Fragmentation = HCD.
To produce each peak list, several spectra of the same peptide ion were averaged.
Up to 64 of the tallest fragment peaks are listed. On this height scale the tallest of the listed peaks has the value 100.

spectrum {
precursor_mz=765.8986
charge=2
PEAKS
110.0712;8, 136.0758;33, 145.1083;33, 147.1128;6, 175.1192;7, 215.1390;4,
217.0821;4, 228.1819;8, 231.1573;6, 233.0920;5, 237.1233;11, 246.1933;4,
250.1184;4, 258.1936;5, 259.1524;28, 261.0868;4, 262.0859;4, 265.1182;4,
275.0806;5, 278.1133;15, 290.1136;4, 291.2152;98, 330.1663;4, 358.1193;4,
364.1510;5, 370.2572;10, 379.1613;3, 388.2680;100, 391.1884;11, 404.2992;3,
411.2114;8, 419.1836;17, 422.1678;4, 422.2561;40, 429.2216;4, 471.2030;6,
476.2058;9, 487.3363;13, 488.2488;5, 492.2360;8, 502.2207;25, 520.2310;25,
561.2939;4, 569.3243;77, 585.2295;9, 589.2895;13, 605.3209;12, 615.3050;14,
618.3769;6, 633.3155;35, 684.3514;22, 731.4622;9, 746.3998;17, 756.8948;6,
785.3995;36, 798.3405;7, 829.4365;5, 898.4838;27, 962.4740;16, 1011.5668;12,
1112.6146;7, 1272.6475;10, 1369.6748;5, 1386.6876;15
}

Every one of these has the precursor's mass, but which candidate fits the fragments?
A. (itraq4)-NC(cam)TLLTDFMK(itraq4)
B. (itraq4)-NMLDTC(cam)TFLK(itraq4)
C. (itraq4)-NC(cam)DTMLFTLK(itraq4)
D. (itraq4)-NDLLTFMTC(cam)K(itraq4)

A, i.e. (itraq4)-NC(cam)TLLTDFMK(itraq4). Matched b and y ion counts: 15 for A, 4 for B, 6 for C and 3 for D.

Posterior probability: 99%
What each peak is: cleaved tag 145.1083, int(TL) 215.1390, int(TD) 217.0821, a1 231.1573, b1 259.1524, int(C(cam)T) 262.0859, y1 291.2152, int(LTD) 330.1663, int(TDF) 364.1510, a2 391.1884, b2 419.1836, y2 422.2561, int(C(cam)TLL) 488.2488, a3 492.2360, b3-H2O 502.2207, b3 520.2310, y3 569.3243, a4 605.3209, b4-H2O 615.3050, b4 633.3155, y4 684.3514, b5 746.3998, prec-H2O²⁺ 756.8948, y5 785.3995, b6-H2O 829.4365, y6 898.4838, b7 962.4740, y7 1011.5668, y8 1112.6146, y9 1272.6475